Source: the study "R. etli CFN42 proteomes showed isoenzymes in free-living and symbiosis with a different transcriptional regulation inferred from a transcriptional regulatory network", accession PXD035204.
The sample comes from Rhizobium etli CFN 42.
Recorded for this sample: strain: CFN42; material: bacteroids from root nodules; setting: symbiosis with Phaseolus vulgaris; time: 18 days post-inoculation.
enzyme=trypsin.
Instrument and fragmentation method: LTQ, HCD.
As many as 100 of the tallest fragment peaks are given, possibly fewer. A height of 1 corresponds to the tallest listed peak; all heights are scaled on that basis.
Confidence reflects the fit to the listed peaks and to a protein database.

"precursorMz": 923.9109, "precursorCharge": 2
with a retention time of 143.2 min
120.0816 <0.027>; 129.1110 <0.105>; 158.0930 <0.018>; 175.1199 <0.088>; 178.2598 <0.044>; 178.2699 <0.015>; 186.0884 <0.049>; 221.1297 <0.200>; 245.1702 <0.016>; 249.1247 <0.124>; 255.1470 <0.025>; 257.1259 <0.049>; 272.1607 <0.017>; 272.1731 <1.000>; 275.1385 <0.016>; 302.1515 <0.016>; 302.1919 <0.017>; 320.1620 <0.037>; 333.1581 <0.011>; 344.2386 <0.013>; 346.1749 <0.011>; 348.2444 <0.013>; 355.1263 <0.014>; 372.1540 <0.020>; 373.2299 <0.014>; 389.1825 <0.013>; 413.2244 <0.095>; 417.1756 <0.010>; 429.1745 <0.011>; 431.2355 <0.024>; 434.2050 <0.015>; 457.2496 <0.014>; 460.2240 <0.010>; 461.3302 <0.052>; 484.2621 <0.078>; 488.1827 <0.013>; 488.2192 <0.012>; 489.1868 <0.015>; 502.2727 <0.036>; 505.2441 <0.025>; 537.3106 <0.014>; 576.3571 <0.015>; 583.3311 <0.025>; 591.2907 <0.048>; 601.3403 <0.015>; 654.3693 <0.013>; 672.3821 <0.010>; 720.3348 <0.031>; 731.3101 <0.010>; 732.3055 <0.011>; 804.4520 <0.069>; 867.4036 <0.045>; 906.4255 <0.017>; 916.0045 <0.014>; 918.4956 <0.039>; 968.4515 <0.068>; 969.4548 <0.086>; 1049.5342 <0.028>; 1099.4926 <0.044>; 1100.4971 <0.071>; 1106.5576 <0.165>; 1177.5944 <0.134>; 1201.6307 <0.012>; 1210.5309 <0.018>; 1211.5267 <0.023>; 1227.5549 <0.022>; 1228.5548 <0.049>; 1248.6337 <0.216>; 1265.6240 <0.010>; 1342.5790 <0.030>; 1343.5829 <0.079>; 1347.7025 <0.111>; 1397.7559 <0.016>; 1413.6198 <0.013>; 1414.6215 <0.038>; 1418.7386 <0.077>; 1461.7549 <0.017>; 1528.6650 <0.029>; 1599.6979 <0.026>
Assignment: TFANADQMTFEGFDPR
Conf.: confident
Mods: none
Elemental formula: C81H115N21O27S
Monoisotopic mass: 1845.7992 Da
Error: +4.4 ppm
Intensity explained: 50%
Bonds covered: 12 of 15
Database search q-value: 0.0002
From protein: Probable glycerophosphoryl diester phosphodiesterase protein (RHE_CH01910, Q2K8Z0)
Protein positions: 221-236
Taxon: Rhizobium etli
What each peak is: 272.1731 y2, 221.1297 a2, 249.1247 b2, 175.1199 y1, 968.4515 y8, 186.0884 AN internal, 257.1259 ANA internal, 591.2907 y5, 867.4036 y7, 1099.4926 y9, 320.1620 b3, 720.3348 y6, 1342.5790 y11, 120.0816 imm. F, 505.2441 b5, 255.1470 y2-NH3, 1211.5267 y10-NH3 isotope, 1227.5549 y10, 372.1540 ANAD internal, 158.0930 y1-NH3, 1210.5309 y10-NH3, 302.1515 b3-H2O, 434.2050 b4, 1413.6198 y12, 488.2192 b5-NH3, 429.1745 NADQ internal, 333.1581 FAN internal, 731.3101 b7-NH3, 417.1756 b4-NH3